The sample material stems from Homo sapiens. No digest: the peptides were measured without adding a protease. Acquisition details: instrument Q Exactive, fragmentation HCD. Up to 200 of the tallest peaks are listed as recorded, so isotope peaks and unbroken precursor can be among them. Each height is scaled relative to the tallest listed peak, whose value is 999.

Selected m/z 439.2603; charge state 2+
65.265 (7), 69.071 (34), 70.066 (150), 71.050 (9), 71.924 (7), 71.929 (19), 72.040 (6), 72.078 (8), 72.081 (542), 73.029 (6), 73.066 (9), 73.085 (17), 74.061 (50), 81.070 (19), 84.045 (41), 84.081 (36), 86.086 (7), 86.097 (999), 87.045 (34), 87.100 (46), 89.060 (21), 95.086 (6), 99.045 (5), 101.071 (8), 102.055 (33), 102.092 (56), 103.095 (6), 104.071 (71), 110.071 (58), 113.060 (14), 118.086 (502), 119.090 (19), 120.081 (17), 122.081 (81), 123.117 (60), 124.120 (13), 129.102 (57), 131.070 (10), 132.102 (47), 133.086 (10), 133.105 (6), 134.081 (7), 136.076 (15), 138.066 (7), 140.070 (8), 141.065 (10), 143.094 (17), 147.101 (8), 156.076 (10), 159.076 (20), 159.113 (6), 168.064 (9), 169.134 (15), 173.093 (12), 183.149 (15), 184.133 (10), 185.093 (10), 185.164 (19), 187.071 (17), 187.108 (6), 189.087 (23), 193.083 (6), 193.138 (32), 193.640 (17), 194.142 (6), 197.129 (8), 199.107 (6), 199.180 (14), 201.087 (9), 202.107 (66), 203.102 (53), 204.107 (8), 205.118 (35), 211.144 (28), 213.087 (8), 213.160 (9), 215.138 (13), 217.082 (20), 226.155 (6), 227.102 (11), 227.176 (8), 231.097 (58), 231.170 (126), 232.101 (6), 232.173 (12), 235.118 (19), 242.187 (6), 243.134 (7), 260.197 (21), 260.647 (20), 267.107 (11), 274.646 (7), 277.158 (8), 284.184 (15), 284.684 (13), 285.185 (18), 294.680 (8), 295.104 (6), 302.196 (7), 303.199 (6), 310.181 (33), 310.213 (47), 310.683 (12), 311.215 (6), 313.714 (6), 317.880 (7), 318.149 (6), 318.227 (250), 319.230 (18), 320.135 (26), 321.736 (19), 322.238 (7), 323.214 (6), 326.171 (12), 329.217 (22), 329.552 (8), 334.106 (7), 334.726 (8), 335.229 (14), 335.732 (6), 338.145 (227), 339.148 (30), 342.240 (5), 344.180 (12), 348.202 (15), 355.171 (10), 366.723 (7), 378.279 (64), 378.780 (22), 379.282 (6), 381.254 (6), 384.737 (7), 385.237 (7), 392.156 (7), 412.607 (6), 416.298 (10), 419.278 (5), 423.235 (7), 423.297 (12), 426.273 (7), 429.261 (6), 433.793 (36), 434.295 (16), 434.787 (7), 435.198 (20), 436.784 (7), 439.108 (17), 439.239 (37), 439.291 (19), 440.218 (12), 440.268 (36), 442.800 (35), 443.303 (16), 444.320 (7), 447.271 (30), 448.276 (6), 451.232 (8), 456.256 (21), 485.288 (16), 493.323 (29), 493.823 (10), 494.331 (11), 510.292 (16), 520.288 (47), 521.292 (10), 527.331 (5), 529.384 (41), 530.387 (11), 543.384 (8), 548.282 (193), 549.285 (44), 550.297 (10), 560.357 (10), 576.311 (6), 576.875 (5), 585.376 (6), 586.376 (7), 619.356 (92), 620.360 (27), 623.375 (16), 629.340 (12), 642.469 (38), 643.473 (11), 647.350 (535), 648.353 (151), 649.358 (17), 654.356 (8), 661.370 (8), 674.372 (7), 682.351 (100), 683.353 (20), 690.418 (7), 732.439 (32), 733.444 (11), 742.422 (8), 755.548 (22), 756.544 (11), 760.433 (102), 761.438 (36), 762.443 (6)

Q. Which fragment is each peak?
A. 70.066 (imm. P); 72.081 (imm. V); 73.085 (imm. V 13C); 84.045 (imm. E-18); 86.097 (imm. L/I); 87.100 (imm. L/I 13C); 102.055 (imm. E); 110.071 (imm. H); 118.086 (y1); 119.090 (y1 13C); 173.093 (a2); 183.149 (int. PI-28); 201.087 (b2); 211.144 (int. PI); 213.160 (y2-18); 231.170 (y2); 232.173 (y2 13C); 235.118 (int. HP); 267.107 (int. EH); 274.646 (b5^2); 310.213 (int. PIV); 311.215 (int. PIV 13C); 320.135 (b3-18); 338.145 (b3); 339.148 (b3 13C); 348.202 (int. HPI); 423.297 (int. PIVI); 435.198 (b4); 447.271 (int. HPIV); 448.276 (int. HPIV 13C); 520.288 (a5); 521.292 (a5 13C); 548.282 (b5); 549.285 (b5 13C); 619.356 (a6); 620.360 (a6 13C); 629.340 (b6-18); 647.350 (b6); 648.353 (b6 13C); 649.358 (b6 13C2); 732.439 (a7); 733.444 (a7 13C); 742.422 (b7-18); 760.433 (b7); 761.438 (b7 13C); 762.443 (b7 13C2)

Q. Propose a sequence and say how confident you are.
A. AEHPIVIV
Match confidence: 0.85
Next best: something else - 0.15

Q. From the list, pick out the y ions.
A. y1 and y2.

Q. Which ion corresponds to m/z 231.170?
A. At m/z 231.170 the ion is y2, which denotes the last 2 residues (IV), charge 1+.

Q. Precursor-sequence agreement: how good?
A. The deviation from the calculated m/z of 439.2607 is -1.0 ppm.

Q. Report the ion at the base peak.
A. Ion: imm. L/I. m/z: 86.097. Corresponds to the immonium ion of leucine or isoleucine.